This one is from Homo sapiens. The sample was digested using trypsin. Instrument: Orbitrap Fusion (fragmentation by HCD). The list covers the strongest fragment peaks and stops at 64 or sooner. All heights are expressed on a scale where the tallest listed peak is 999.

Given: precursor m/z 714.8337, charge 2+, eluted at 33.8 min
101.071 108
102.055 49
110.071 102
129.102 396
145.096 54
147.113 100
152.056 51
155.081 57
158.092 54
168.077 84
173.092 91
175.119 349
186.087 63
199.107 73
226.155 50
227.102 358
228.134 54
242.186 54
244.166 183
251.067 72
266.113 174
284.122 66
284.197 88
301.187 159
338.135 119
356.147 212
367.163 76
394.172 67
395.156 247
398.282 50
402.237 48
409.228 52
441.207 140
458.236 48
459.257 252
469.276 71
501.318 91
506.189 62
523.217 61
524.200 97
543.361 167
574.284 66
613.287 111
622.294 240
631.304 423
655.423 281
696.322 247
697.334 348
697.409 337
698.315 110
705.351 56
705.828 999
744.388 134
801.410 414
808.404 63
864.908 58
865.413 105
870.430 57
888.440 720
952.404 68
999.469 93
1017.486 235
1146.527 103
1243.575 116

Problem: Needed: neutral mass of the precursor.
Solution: In daltons, 1427.653, from (m/z − 1.00728) × 2.

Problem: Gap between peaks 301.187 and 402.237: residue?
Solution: A residue mass of 101.048, that of threonine (T), matches the observed gap of 101.050.

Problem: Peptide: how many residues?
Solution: A total of 15 residues.

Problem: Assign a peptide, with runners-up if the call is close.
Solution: QGPEESGLGDGTGPK 0.99

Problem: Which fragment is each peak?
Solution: {"a1": 101.071, "Imm-E": 102.055, "y1-H2O": 129.102, "y1": 147.113, "internal GP": 155.081, "a2": 158.092, "b2-H2O": 168.077, "b2": 186.087, "internal PE-CO": 199.107, "y2-H2O": 226.155, "internal PE": 227.102, "internal GLG": 228.134, "y2": 244.166, "b3-NH3": 266.113, "internal GPE": 284.122, "y3": 301.187, "internal PEE-H2O": 338.135, "internal PEE": 356.147, "b4-H2O": 394.172, "b4-NH3": 395.156, "y4": 402.237, "y5": 459.257, "b5-H2O": 523.217, "b5-NH3": 524.200, "y6": 574.284, "internal PEESGL": 613.287, "y13++": 622.294, "y7": 631.304, "precursor-H2O++": 705.828, "y8": 744.388, "y9": 801.410, "y10-H2O": 870.430, "y10": 888.440, "b10-H2O": 952.404, "y11-H2O": 999.469, "y11": 1017.486, "y12": 1146.527, "y13": 1243.575}

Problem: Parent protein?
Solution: Unconventional myosin-XVIIIa (MYO18A, Q92614), residues 731 to 745.

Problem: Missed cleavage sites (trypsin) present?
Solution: No missed cleavages.

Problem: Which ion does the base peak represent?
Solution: m/z 705.828 is due to precursor-H2O++, that is, the whole peptide after loss of water.